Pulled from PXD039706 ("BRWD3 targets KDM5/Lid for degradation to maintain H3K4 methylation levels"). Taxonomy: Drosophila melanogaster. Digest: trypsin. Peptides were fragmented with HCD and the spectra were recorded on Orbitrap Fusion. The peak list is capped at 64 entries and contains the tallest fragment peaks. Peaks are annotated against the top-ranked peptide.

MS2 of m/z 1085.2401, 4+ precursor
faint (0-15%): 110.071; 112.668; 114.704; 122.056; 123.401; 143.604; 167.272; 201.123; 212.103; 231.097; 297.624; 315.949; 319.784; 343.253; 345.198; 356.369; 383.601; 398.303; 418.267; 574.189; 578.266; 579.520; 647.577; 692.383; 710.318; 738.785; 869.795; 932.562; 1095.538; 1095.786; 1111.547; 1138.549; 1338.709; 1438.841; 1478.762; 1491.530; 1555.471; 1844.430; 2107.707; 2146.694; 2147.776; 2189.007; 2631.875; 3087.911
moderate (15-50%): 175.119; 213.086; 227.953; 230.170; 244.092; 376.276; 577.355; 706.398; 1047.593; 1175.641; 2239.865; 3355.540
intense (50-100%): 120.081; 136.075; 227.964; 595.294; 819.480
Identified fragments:
175.119: y1
595.294: y5
710.318: y6
343.253: b1
577.355: b3
706.398: b4
819.480: b5
932.562: b6
1047.593: b7
1175.641: b8
1338.709: b9
578.266: y5-NH3
213.086: int. DP
244.092: int. DQ
110.071: immonium H
120.081: immonium F
136.075: immonium Y
230.170: tag ion
Potential peptides:
#1 (+229.16)-LAYEIIDQYFTDEGEQTNMAPSSDGAQYNFDPHADR (90%)
Molecular formula: C186[13C]4H274N47[15N]O67S
Share of listed intensity explained: 55%
Protein: Karyopherin alpha 3 (Kap-alpha3, O76522)
Residues: 471-506
Protein's organism: Drosophila melanogaster
Order not shown by the fragments: A2-Y3, F10-F30, P32-D35